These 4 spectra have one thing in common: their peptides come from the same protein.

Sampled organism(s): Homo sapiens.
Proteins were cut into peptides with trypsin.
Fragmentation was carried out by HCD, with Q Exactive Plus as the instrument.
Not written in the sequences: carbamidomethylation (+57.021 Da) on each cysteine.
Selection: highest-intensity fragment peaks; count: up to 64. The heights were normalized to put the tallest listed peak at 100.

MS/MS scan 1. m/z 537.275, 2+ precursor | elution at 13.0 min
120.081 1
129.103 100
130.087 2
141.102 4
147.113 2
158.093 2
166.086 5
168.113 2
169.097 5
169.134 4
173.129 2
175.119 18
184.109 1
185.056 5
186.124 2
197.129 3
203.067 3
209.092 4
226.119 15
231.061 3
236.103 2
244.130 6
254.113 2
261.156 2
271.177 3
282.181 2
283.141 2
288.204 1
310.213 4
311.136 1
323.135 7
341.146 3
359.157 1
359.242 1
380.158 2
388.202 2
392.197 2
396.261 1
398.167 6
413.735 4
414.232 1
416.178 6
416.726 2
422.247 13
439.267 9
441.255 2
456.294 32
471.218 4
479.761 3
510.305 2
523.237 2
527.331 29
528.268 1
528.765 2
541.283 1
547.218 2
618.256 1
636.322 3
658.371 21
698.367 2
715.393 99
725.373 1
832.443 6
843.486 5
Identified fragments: 175.119 (y1) | 288.204 (y2) | 359.242 (y3) | 456.294 (y4) | 527.331 (y5) | 658.371 (y6) | 715.393 (y7) | 843.486 (y8) | 422.247 (y8++) | 479.761 (y9++) | 231.061 (b2) | 359.157 (b3) | 416.178 (b4) | 547.218 (b5) | 618.256 (b6) | 158.093 (y1-NH3) | 271.177 (y2-NH3) | 439.267 (y4-NH3) | 510.305 (y5-NH3) | 698.367 (y7-NH3) | 413.735 (y8-NH3++) | 341.146 (b3-H2O) | 398.167 (b4-H2O) | 203.067 (a2) | 528.268 (parent-H2O++) | 528.765 (parent-NH3++) | 141.102 (int. AP-CO) | 169.097 (int. AP) | 186.124 (int. KG) | 244.130 (int. DK) | 282.181 (int. PAL) | 388.202 (int. KGMA)
Top hit: DDKGMAPALR 99%

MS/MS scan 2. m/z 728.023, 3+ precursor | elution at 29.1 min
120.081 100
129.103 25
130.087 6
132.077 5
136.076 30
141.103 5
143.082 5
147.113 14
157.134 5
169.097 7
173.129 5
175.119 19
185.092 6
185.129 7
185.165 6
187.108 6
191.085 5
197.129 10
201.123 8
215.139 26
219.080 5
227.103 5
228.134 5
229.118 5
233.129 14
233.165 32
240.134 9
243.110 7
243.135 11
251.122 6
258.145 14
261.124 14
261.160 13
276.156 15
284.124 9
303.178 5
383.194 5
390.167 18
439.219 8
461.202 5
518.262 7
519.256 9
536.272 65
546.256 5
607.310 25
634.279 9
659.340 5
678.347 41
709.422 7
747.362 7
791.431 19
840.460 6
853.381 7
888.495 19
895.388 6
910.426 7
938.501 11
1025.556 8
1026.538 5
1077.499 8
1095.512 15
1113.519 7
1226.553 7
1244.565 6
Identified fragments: 147.113 (y1) | 276.156 (y2) | 439.219 (y3) | 536.272 (y4) | 607.310 (y5) | 678.347 (y6) | 791.431 (y7) | 938.501 (y8) | 243.135 (b2) | 1113.519 (b10) | 1244.565 (b11) | 129.103 (y1-H2O) | 130.087 (y1-NH3) | 258.145 (y2-H2O) | 518.262 (y4-H2O) | 895.388 (b8-H2O) | 1095.512 (b10-H2O) | 1226.553 (b11-H2O) | 215.139 (a2) | 141.103 (int. AP-CO) | 143.082 (int. AA) | 157.134 (int. IA-CO) | 169.097 (int. AP) | 173.129 (int. LS-CO) | 185.129 (int. IA) | 191.085 (int. SM-CO) | 201.123 (int. LS) | 219.080 (int. SM) | 233.129 (int. PY-CO) | 233.165 (int. FI-CO) | 240.134 (int. AAP) | 261.124 (int. PY) | 261.160 (int. FI) | 390.167 (int. PYE) | 461.202 (int. APYE) | 120.081 (imm(F)) | 136.076 (imm(Y))
Top hit: ELPYHGDTLSMFIAAPYEK 99%

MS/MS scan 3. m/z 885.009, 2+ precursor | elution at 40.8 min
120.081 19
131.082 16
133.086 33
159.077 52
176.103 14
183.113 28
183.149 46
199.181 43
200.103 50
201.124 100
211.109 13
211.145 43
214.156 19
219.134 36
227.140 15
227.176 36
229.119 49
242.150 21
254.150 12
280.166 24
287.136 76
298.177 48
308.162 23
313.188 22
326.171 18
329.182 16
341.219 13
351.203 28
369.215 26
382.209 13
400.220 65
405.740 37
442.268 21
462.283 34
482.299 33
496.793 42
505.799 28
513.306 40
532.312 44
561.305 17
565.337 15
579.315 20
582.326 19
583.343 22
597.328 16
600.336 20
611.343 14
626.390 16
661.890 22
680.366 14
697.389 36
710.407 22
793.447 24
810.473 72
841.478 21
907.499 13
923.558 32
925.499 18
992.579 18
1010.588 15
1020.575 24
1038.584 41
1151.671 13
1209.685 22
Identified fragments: 219.134 (y2) | 229.119 (b2) | 326.171 (b3) | 597.328 (b6) | 710.407 (b7) | 925.499 (b9) | 1038.584 (b10) | 1151.671 (b11) | 442.268 (y4-H2O) | 513.306 (y5-H2O) | 600.336 (y6-H2O) | 211.109 (b2-H2O) | 308.162 (b3-H2O) | 579.315 (b6-H2O) | 793.447 (b8-H2O) | 907.499 (b9-H2O) | 1020.575 (b10-H2O) | 201.124 (a2) | 298.177 (a3) | 1010.588 (a10) | 287.136 (int. SAQ) | 313.188 (int. AQL) | 329.182 (int. LTN) | 341.219 (int. NIL) | 369.215 (int. PLSA) | 400.220 (int. ALTN) | 482.299 (int. PLSAL) | 583.343 (int. PLSALT)
Top hit: EVPLSALTNILSAQLIS 99%

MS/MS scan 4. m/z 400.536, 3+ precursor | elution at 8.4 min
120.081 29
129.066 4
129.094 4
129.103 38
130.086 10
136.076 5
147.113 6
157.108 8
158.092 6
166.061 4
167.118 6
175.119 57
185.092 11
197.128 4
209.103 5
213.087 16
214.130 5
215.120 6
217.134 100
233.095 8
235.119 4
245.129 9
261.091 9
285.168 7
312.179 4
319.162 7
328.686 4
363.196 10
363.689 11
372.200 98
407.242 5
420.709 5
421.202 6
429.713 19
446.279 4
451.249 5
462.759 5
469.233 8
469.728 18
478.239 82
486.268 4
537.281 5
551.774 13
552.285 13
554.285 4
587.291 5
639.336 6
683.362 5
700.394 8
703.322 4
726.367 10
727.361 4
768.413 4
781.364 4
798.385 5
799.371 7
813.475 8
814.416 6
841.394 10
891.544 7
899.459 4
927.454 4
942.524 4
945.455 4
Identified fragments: 175.119 (y1) | 285.168 (y4++) | 328.686 (y5++) | 372.200 (y6++) | 429.713 (y7++) | 478.239 (y8++) | 319.162 (y8+++) | 551.774 (y9++) | 245.129 (b2) | 157.108 (y1-H2O) | 158.092 (y1-NH3) | 451.249 (y3-NH3) | 639.336 (y5-NH3) | 726.367 (y6-NH3) | 363.196 (y6-H2O++) | 363.689 (y6-NH3++) | 841.394 (y7-NH3) | 420.709 (y7-H2O++) | 421.202 (y7-NH3++) | 469.233 (y8-H2O++) | 469.728 (y8-NH3++) | 217.134 (a2) | 185.092 (int. PD-CO) | 213.087 (int. PD) | 120.081 (imm(F))
Top hit: PFPDSSTHRR 99%

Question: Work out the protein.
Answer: Plasminogen activator inhibitor 1 (SERPINE1, P05121).

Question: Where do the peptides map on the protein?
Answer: DDKGMAPALR (90-99), PFPDSSTHRR (201-210), ELPYHGDTLSMFIAAPYEK (248-266), EVPLSALTNILSAQLIS (267-283).

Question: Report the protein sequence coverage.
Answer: Covered: 56 of 402 residues = 14%.